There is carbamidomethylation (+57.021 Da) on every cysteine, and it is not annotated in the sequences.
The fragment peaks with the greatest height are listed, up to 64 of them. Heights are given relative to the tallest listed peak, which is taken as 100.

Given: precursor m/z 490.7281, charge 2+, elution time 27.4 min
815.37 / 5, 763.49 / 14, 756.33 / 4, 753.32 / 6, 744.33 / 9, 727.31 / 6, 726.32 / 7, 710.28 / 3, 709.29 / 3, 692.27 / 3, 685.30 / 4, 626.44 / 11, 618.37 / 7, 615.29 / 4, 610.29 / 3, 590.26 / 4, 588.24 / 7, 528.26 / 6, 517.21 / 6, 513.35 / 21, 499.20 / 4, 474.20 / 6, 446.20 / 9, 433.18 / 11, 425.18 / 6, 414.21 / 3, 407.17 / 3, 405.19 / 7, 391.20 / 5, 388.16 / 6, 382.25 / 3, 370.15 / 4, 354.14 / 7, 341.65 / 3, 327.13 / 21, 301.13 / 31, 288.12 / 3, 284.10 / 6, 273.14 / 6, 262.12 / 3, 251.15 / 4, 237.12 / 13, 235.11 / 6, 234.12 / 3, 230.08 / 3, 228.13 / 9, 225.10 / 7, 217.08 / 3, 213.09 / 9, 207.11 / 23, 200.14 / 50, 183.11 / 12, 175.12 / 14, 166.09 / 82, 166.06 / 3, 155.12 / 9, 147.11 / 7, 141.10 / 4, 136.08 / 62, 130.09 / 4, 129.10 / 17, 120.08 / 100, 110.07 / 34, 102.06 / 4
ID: NLYHSEAF, confident
Modified residues: none
Cleavages seen: 6 of 7
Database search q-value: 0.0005
Taxon: Bos taurus
Precursor neutral mass: 979.442 Da
Peptide ends: one end was not made by the enzyme
Residues the ladder does not order: N1-L2
Fragment matches: imm E = 102.06 | imm H = 110.07 | imm F = 120.08 | imm Y = 136.08 | y1 = 166.09 | a2 = 200.14 | int(SE) = 217.08 | int(HS) = 225.10 | b2 = 228.13 | y2 = 237.12 | int(YH-CO) = 273.14 | int(SEA) = 288.12 | int(YH) = 301.13 | int(HSE) = 354.14 | int(YHS-H2O) = 370.15 | int(YHS) = 388.16 | b3 = 391.20 | int(LYH) = 414.21 | int(HSEA) = 425.18 | int(YHSE) = 517.21 | b4 = 528.26 | y5 = 590.26 | b5 = 615.29 | b6-H2O = 726.32 | b6-NH3 = 727.31 | b6 = 744.33 | y6 = 753.32 | b7 = 815.37

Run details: Species listed for the study: Homo sapiens and Mycobacterium tuberculosis H37Rv. Recorded for this sample: material: exhaled breath condensate; extract: total protein, trypsin digest. The proteins underwent trypsin digestion. Data acquired on Q Exactive HF-X.